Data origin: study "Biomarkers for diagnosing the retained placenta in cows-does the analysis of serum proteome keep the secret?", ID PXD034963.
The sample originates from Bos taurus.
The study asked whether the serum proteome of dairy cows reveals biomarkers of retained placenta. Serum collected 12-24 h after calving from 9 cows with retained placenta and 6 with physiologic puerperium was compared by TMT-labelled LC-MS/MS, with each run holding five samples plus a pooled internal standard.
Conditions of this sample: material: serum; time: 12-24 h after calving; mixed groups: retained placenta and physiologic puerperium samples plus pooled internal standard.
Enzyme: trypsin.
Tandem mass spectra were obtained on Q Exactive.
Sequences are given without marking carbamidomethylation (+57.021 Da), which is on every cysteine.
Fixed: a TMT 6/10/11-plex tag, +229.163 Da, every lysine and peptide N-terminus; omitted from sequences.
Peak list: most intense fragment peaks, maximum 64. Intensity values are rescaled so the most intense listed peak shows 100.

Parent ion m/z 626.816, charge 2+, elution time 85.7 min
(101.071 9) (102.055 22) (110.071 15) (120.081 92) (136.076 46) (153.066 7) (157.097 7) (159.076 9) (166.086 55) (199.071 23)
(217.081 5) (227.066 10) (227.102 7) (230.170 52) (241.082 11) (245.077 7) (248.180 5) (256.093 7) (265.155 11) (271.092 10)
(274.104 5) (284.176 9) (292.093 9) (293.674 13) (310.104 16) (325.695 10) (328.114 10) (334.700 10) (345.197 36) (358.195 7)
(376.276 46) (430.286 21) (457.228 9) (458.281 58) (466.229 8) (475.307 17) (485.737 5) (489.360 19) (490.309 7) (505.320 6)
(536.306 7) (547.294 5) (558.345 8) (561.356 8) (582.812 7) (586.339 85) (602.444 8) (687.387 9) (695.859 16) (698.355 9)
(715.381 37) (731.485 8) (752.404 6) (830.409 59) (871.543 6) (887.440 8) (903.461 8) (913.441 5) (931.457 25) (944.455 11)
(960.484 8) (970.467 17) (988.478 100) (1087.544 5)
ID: DLQEDTGVF (confidence 99%)
Explained intensity: 67%; Cleavages seen: 8 of 8; Source protein: Protein HP-20 homolog (Q2KIT0); Position in protein: 98-106; Taxon: Bos taurus; Observed mass: 1251.617 Da; Peptide ends: one end was not made by the enzyme; Residues whose order the peaks leave open: none
Fragment matches:
* 101.071 = Q immonium
* 102.055 = E immonium
* 120.081 = F immonium
* 157.097 = int(GV)
* 159.076 = int(TG)
* 166.086 = y1+
* 199.071 = int(DT-H2O)
* 217.081 = int(DT)
* 227.066 = int(ED-H2O)
* 230.170 = cleaved tag
* 245.077 = int(ED)
* 256.093 = int(DTG-H2O)
* 265.155 = y2+
* 274.104 = int(DTG)
* 345.197 = b1+
* 430.286 = a2+
* 458.281 = b2+
* 558.345 = a3+
* 586.339 = b3+
* 687.387 = a4+
* 698.355 = b4-NH3+
* 715.381 = b4+
* 830.409 = b5+
* 903.461 = a6+
* 913.441 = b6-H2O+
* 931.457 = b6+
* 960.484 = a7+
* 970.467 = b7-H2O+
* 988.478 = b7+
* 1087.544 = b8+